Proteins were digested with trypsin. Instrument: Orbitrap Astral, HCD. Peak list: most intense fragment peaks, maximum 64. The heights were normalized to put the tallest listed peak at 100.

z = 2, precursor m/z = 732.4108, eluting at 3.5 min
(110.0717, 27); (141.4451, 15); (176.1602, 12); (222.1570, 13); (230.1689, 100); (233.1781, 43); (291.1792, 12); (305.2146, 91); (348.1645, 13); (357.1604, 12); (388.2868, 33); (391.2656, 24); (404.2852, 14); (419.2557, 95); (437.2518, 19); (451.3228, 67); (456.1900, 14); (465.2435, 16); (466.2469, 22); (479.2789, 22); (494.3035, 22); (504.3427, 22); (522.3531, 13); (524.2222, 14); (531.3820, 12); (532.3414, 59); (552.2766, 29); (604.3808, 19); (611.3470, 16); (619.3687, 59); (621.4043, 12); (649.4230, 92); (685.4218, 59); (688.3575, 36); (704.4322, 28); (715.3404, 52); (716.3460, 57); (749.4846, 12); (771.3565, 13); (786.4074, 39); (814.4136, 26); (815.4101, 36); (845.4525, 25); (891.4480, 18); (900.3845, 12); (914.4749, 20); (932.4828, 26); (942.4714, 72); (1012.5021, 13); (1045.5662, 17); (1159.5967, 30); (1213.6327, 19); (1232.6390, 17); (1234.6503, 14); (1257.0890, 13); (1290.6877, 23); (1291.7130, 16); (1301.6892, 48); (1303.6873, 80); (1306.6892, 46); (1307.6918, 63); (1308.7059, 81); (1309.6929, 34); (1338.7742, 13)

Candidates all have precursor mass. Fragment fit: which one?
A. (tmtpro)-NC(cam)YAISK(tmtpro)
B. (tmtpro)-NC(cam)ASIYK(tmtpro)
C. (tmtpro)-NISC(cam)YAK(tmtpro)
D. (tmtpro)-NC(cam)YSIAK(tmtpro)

(C)
Counting the matched b and y ions gives 3 for A, 3 for B, 10 for C and 5 for D.

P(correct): 0.99
Ions assigned: tag ion at 305.2146, a1 at 391.2656, b1 at 419.2557, y1 at 451.3228, a2 at 504.3427, y2 at 522.3531, b2 at 532.3414, b3 at 619.3687, y3 at 685.4218, y4 at 845.4525, y5-H2O at 914.4749, y5 at 932.4828, b5 at 942.4714, y6 at 1045.5662